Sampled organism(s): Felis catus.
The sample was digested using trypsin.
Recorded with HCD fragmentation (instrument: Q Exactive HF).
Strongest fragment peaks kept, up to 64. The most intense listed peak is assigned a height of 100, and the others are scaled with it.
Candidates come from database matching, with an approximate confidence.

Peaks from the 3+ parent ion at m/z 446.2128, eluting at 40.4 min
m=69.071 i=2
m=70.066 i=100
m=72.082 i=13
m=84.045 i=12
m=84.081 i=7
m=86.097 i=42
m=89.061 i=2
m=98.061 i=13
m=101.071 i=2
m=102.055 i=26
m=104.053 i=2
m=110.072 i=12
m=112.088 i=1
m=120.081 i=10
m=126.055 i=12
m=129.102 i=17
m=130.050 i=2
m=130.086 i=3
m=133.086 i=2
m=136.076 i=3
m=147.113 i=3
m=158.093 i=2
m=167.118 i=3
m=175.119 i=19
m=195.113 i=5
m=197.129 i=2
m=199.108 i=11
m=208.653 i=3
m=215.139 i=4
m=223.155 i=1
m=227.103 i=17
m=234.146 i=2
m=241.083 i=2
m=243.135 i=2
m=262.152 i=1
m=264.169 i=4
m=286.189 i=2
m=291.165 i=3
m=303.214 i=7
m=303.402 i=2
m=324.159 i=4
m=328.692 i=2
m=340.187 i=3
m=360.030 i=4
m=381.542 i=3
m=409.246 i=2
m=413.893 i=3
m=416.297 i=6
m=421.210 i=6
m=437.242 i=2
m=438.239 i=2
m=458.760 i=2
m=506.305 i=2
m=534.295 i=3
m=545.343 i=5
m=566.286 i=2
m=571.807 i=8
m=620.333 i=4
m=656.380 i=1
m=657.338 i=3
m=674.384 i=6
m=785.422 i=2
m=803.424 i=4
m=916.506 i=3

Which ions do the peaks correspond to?
84.045 [immonium E-H2O] | 84.081 [immonium K-NH3] | 86.097 [immonium L/I] | 102.055 [immonium E] | 110.072 [immonium H] | 112.088 [immonium R-NH3] | 129.102 [y1-H2O] | 130.086 [y1-NH3] | 147.113 [y1] | 208.653 [y3++] | 264.169 [y4-H2O++] | 286.189 [y2-NH3] | 303.214 [y2] | 328.692 [y5-H2O++] | 416.297 [y3] | 545.343 [y4] | 674.384 [y5]

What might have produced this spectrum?
1) HHC[Carbamidomethyl]DLEELRK [90%]